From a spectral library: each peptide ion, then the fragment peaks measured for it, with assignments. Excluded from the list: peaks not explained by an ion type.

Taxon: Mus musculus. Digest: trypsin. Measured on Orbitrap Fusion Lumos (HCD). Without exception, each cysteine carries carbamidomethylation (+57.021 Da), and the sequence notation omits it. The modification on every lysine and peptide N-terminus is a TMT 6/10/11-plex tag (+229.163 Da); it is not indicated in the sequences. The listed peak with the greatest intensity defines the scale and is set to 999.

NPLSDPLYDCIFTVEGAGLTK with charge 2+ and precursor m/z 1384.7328
183.149 61 int(PL-CO)
211.144 86 int(PL)
230.170 554 tag ion
276.065 42 int(DC)
316.218 180 a1
344.213 629 b1
374.207 47 int(PLY)
376.276 225 y1
389.148 28 int(DCI)
413.203 94 int(PLSD)
441.266 129 b2
477.323 222 y2
489.234 89 int(DPLY)
526.354 93 a3
537.321 29 b3-NH3
554.350 204 b3
590.407 94 y3
613.386 29 a4
623.376 29 b4-H2O
641.381 148 b4
647.429 250 y4
649.265 65 int(PLYDC)
718.465 106 y5
738.397 55 b5-H2O
739.381 64 b5-NH3
756.408 999 b5
762.349 52 int(PLYDCI)
775.487 431 y6
853.460 55 b6
886.518 45 y7-H2O
904.529 267 y7
938.549 55 a7
966.544 190 b7
1003.597 155 y8
1104.646 207 y9
1129.606 72 b8
1233.701 44 y10-H2O
1244.635 132 b9
1251.714 221 y10
1376.675 39 a10
1404.660 73 b10
1517.747 50 b11
1524.828 132 y12
1639.854 48 y13
Conf.: firm

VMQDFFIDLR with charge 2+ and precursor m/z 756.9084
120.081 209 immonium F
158.092 42 y1-NH3
175.119 203 y1
201.123 27 int(ID-CO)
229.118 19 int(ID)
230.170 362 tag ion
260.106 18 int(MQ)
271.177 77 y2-NH3
288.203 999 y2
295.144 20 int(FF)
301.244 152 a1
329.239 185 b1
375.133 40 int(MQD)
376.187 21 int(FID)
386.203 24 y3-NH3
403.230 25 y3
432.284 20 a2
460.279 107 b2
522.202 18 int(MQDF)
523.255 17 int(DFFI)
560.343 21 a3
588.338 79 b3
703.364 463 b4
810.451 220 y6
822.437 58 a5
850.432 245 b5
925.476 29 y7
969.506 81 a6
997.501 205 b6
1053.536 39 y8
1110.577 51 b7
1166.567 44 y9-H2O
1184.575 154 y9
1225.612 291 b8
Conf.: firm

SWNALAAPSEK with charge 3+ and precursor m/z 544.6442
157.097 44 int(PS-CO)
157.134 13 int(AL-CO)
167.082 13 int(PS-H2O)
185.092 41 int(PS)
185.128 17 int(AL)
230.170 194 tag ion
289.207 14 a1
317.202 62 b1
345.205 153 y4++
376.276 259 y1
475.287 23 a2
487.308 30 y2-H2O
503.282 68 b2
505.319 204 y2
574.340 51 y3-H2O
589.330 43 a3
592.351 518 y3
617.325 605 b3
660.367 172 a4
670.351 20 b4-H2O
671.393 26 y4-H2O
688.362 999 b4
689.404 642 y4
760.440 71 y5
773.451 60 a5
784.421 15 b5-NH3
801.446 277 b5
831.477 65 y6
844.490 17 a6
872.482 189 b6
943.520 40 b7
944.523 47 b7 13C
Conf.: firm

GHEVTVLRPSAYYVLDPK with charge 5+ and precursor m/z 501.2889
136.076 727 immonium Y
185.092 20 int(PS)
185.165 18 int(VL-CO)
201.123 20 int(VT)
213.160 23 int(VL)
229.118 39 int(EV)
230.170 137 tag ion
237.168 355 y2++
277.150 65 b3++
287.192 28 b1
326.685 29 b4++
368.203 45 b5-H2O++
376.276 525 y1
377.209 27 b5++
396.256 25 a2
424.251 94 b2
459.601 20 b11+++
473.329 999 y2
552.823 27 b8-NH3++
553.294 107 b3
561.336 70 b8++
588.356 91 y3
652.362 39 b4
653.377 48 b10++
688.897 496 b11++
701.441 16 y4
753.410 29 b5
770.428 896 b12++
851.960 347 b13++
852.461 483 b13++ 13C
901.493 37 b14++
965.562 22 b7
1104.635 26 b8-NH3
Conf.: firm

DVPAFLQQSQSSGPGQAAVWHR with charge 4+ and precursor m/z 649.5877
120.081 376 immonium F
175.119 164 y1
230.170 222 tag ion
242.150 68 int(AAV)
283.140 57 int(PGQ)
312.178 118 y2
345.197 171 b1
416.270 126 a2
444.265 459 b2
498.257 242 y3
511.270 51 y9++
511.771 61 y9++ 13C
541.318 104 b3
584.360 137 a4
597.325 126 y4
612.354 796 b4
668.362 255 y5
731.428 302 a5
739.399 302 y6
759.423 999 b5
867.458 68 y7
872.507 232 b6
924.479 122 y8
1000.565 74 b7
1021.531 238 y9
1078.552 206 y10
1111.600 245 b8-NH3
1165.585 170 y11
1252.617 174 y12
Conf.: firm

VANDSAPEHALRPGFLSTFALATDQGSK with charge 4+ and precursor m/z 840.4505
120.081 491 immonium F
230.171 407 tag ion
315.693 95 y4-H2O++
329.239 196 b1
376.276 384 y1
463.309 345 y2
520.330 999 y3
575.790 99 b9++
576.291 99 b9++ 13C
629.347 625 b4
631.362 389 y4-NH3
648.389 501 y4
698.370 173 b18+++
698.706 332 b18+++ 13C
716.379 287 b5
745.901 120 b12++
746.401 174 b12++ 13C
759.422 164 a6
763.416 515 y5
787.416 592 b6
864.464 672 y6
896.471 82 b15++
896.973 153 b15++ 13C
917.491 127 y7-H2O
935.501 344 y7
953.014 111 b16++
953.515 181 b16++ 13C
988.026 186 b17-NH3++
996.530 117 b17++
997.032 177 b17++ 13C
1013.512 233 b8
1038.049 247 b18-H2O++
1038.550 612 b18-NH3++
1047.055 193 b18++
1048.578 94 y8
1120.596 141 b19++
1156.108 185 b20++
Conf.: firm